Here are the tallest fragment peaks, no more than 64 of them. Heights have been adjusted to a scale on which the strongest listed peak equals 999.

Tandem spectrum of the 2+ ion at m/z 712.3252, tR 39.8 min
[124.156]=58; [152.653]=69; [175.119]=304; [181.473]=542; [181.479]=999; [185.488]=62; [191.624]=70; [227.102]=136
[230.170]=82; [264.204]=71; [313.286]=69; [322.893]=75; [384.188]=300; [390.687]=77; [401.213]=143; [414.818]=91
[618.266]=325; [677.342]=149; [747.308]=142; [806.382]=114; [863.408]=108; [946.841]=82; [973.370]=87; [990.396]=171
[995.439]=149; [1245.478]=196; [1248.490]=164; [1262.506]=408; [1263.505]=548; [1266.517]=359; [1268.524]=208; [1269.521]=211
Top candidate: (tmtpro)-ENEEGC(cam)PER (almost certain)
Mods: a TMTpro tag on the N-terminus and carbamidomethylation on C6
Monoisotopic mass: 1422.6370 Da
Error: -0.8 ppm
Matched intensity: 28%
Bond coverage: 6 of 8
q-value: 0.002
Protein: 17S U2 SnRNP complex component HTATSF1 (Htatsf1, Q8BGC0)
Protein positions: 472-480
Fragment annotation: 175.119 (y1) | 384.188 (y3-NH3) | 401.213 (y3) | 618.266 (y5) | 677.342 (b3) | 747.308 (y6) | 806.382 (b4) | 863.408 (b5) | 973.370 (y8-NH3) | 990.396 (y8)

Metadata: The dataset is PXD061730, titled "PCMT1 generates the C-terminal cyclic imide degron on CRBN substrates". The study's record names Homo sapiens and Mus musculus. The study tests whether the enzyme PCMT1 forms the C-terminal cyclic imide degron recognised by cereblon (CRBN), and how PCMT1 and CRBN regulate substrates such as GLUL and PPA1. The deposited runs are high-pH fractions of one TMT-multiplexed proteome of hippocampus from wild-type and Crbn knockout mice, with 4 mice per genotype. Recorded for this sample: run type: fraction series; material: hippocampus; tmt channels: wild type and Crbn knockout mice (4 each); fraction: 4. The peptides result from digestion with trypsin. For these measurements the instrument was Orbitrap Eclipse and fragmentation was done by HCD.